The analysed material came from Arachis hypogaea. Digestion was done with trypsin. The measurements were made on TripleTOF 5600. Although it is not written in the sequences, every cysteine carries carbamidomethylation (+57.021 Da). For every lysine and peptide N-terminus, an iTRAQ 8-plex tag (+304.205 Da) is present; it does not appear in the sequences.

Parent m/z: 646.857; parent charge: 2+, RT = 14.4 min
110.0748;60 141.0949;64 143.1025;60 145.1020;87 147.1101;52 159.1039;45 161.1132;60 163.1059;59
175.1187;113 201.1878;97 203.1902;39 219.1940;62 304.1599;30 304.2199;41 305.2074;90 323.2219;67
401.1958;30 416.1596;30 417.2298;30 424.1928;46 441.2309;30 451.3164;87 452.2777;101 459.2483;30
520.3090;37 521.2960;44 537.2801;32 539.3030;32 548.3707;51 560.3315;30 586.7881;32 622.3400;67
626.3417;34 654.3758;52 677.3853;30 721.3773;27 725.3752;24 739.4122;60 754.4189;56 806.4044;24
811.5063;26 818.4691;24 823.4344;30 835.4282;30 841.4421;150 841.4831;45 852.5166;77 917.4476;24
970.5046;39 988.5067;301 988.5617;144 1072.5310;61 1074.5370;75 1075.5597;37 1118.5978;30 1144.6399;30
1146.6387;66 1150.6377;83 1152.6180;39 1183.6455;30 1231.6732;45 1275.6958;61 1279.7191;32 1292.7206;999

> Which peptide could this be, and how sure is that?
- FSTVIHER: 99%

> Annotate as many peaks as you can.
175.1187 → y1
304.1599 → y2
424.1928 → y3-17
452.2777 → b1
521.2960 → b2-18
537.2801 → y4-17
539.3030 → b2
622.3400 → b3-18
739.4122 → b4
754.4189 → y6
823.4344 → y7-18
841.4421 → y7
852.5166 → b5
1118.5978 → b7
1292.7206 → p